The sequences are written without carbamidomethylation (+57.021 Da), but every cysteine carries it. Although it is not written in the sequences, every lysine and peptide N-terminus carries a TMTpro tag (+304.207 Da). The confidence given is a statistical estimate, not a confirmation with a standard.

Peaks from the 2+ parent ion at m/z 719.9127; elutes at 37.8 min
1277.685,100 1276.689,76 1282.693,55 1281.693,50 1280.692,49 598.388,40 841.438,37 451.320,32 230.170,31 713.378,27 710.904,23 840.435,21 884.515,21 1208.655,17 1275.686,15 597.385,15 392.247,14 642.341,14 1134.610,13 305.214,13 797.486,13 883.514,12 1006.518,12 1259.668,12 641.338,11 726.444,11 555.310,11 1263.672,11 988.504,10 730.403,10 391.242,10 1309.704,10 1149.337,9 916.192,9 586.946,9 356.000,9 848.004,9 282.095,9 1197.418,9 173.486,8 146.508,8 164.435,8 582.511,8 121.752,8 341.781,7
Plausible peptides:
#1 SYSAQFK - confident
Molecular formula: C54[13C]14H105N11[15N]4O18
Monoisotopic mass: 1437.8113 Da
Error: -0.3 ppm
Cleavages seen: 6 of 6
Species: Mus musculus
Specificity: one end was not made by the enzyme
Stretches of unproven order: none
Fragment matches:
- cleaved tag, 305.214
- b1, 392.247
- y1, 451.320
- b2, 555.310
- y2, 598.388
- b3, 642.341
- prec-H2O++, 710.904
- b4, 713.378
- y3, 726.444
- y4, 797.486
- b5, 841.438
- y5, 884.515
- b6, 988.504

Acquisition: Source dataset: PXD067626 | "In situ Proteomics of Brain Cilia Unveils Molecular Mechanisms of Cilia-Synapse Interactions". Sample: Mus musculus. The sample: extract: streptavidin-enriched biotinylated proteins; fraction: fraction 8. Digest: trypsin. Fragmentation used: HCD.